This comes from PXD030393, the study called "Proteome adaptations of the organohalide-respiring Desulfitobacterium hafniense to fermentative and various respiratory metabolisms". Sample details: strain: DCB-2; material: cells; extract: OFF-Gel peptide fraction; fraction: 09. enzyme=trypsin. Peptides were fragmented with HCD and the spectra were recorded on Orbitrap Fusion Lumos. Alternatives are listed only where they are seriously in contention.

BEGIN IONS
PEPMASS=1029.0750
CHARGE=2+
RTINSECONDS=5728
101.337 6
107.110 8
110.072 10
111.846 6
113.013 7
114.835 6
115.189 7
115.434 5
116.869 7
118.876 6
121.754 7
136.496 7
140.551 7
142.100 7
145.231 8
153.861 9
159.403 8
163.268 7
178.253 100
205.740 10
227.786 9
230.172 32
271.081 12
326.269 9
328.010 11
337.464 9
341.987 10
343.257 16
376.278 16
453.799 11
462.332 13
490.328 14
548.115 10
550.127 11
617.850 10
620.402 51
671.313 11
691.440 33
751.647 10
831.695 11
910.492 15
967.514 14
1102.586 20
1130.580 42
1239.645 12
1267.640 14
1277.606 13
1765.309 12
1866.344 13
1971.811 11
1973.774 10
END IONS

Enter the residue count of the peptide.
13 amino acid residues.

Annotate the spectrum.
y1 +K[TMT6plex]	376.278
y3 +PF	620.402
y4 +A	691.440
b1 +[TMT6plex]-I	343.257
b2 +F	490.328
b5 +YQE	910.492
b6 +G	967.514
b7 +Y	1130.580
b8 +H	1267.640
a2	462.332
a7	1102.586
a8	1239.645
imm. H	110.072
tag ion	230.172

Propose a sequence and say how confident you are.
[TMT6plex]-IFYQEGYHVAPFK[TMT6plex], probability 99%

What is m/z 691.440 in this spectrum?
The peak at m/z 691.440 is assigned to y4, which represents the last 4 residues (APFK), charge 1+.

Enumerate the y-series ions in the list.
y1, y3 and y4.

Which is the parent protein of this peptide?
Cobyric acid synthase (cobQ, B8G242), residues 31 to 43.

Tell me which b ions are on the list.
b1, b2, b5, b6, b7 and b8.